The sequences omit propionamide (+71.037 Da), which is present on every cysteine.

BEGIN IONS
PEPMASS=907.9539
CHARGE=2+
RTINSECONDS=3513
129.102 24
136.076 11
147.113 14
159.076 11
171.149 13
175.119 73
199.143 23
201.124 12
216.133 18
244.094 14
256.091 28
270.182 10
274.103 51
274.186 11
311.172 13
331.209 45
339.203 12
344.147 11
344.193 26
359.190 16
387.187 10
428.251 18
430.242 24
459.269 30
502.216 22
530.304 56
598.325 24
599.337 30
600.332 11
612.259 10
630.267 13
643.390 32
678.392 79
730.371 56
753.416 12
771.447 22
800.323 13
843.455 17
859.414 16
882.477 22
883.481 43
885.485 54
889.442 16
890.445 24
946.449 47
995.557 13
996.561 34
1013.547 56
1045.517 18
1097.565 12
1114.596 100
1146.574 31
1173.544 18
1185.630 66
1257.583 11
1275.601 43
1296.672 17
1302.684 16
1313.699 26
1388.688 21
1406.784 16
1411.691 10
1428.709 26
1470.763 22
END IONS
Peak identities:
m/z 175.119: y1+ +R
m/z 274.186: y2+ +V
m/z 331.209: y3+ +G
m/z 459.269: y4+ +Q
m/z 530.304: y5+ +A
m/z 643.390: y6+ +L
m/z 771.447: y7+ +Q
m/z 885.485: y8+ +N
m/z 1013.547: y9+ +Q
m/z 1114.596: y10+ +T
m/z 1185.630: y11+ +A
m/z 1313.699: y12+ +Q
m/z 1428.709: y13+ +D
m/z 159.076: b2+ +AS
m/z 274.103: b3+ +D
m/z 387.187: b4+ +L
m/z 502.216: b5+ +D
m/z 630.267: b6+ +Q
m/z 1097.565: y10-NH3+
m/z 1296.672: y12-NH3+
m/z 1411.691: y13-NH3+
m/z 256.091: b3-H2O+
m/z 612.259: b6-H2O+
m/z 359.190: a4+
m/z 244.094: internal DQ
m/z 344.147: internal DLD
Rank 1: ASDLDQATQNQLAQGVR (confidence 99%)
Modified residues: none; Error: +0.8 ppm; Observed mass: 1813.893 Da; Cleavage: one end was not made by the enzyme

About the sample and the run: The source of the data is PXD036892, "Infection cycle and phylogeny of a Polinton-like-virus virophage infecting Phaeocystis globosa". Viral lysates: SDS lysis, SDS-PAGE and in-gel trypsin digestion, 60 min gradient. Cells: SDS lysis, bead beating and sonication, S-Trap in-solution trypsin digestion, 120 min gradient. Nano-LC-MS/MS on Q Exactive Plus or HF, positive mode, data-dependent HCD. The sample: method: Q Exactive HF. Enzymatic digestion was performed using trypsin. Precursor fragmentation: HCD.